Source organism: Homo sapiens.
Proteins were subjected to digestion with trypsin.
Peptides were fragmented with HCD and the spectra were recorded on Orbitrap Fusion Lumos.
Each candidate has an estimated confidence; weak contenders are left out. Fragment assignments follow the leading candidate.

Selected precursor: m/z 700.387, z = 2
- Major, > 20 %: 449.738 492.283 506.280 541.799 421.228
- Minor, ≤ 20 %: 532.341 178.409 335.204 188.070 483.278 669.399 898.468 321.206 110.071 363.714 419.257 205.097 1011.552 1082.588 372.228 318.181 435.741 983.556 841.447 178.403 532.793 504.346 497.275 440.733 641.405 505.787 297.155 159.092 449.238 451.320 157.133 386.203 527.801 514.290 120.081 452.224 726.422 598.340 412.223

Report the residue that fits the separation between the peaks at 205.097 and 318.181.
Gap of 113.084 observed, consistent with residue mass 113.084 for leucine or isoleucine (L/I).

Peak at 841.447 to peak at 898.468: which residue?
Observed difference: 57.021. Matching residue: glycine (G). Residue mass: 57.021.

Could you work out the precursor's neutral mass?
1398.759 Da, calculated as (m/z − 1.00728) × 2.

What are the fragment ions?
b6++ at 449.738 | b7++ at 506.280 | b8++ at 541.799 | b5++ at 421.228 | b2 at 532.341 | b3 at 669.399 | b6 at 898.468 | imm(H) at 110.071 | b1 at 419.257 | y1 at 205.097 | b7 at 1011.552 | b8 at 1082.588 | y2 at 318.181 | a7 at 983.556 | b5 at 841.447 | b8-H2O++ at 532.793 | a2 at 504.346 | b7-H2O++ at 497.275 | b6-H2O++ at 440.733 | a3 at 641.405 | imm(W) at 159.092 | b4 at 726.422 | b9++ at 598.340 | b5-H2O++ at 412.223

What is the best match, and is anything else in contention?
1) [TMTpro]-NLHGDGIALW (confidence 0.85)
2) [TMTpro]-NLHGDGLAIW (confidence 0.15)

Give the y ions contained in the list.
y1 and y2.